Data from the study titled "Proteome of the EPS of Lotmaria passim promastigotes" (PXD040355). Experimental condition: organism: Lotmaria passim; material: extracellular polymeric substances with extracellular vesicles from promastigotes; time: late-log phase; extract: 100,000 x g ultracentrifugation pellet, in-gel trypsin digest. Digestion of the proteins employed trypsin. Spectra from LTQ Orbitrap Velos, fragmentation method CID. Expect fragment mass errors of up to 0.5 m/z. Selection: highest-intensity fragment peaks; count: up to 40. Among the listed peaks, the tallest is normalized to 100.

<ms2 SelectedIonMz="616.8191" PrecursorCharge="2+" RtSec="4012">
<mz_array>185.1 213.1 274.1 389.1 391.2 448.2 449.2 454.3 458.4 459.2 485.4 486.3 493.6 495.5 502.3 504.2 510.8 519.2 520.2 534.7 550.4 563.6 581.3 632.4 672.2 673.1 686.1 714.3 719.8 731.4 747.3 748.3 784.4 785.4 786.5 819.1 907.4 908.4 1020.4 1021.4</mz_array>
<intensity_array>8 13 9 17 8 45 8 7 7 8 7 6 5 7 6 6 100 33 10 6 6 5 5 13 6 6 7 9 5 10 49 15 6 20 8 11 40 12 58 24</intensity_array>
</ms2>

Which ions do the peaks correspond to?
185.1 a2; 213.1 b2; 391.2 y3; 448.2 y4; 449.2 y4 isotope; 454.3 y8++; 486.3 b4; 510.8 y9++; 519.2 y5; 520.2 y5 isotope; 632.4 y6; 714.3 b6; 747.3 y7; 748.3 y7 isotope; 785.4 b7; 786.5 b7 isotope; 907.4 y8; 908.4 y8 isotope; 1020.4 y9; 1021.4 y9 isotope

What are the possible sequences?
* LVLC[+57.0215]DLAGSER - 99%

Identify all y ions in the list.
y3, y4, y5, y6, y7, y8 and y9.

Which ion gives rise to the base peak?
The signal at m/z 510.8 corresponds to y9++, namely the last 9 residues (LCDLAGSER), charge 2+.

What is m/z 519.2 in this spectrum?
What appears at m/z 519.2 is y5, namely the last 5 residues (AGSER), charge 1+.

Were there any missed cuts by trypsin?
Missed cleavages: none.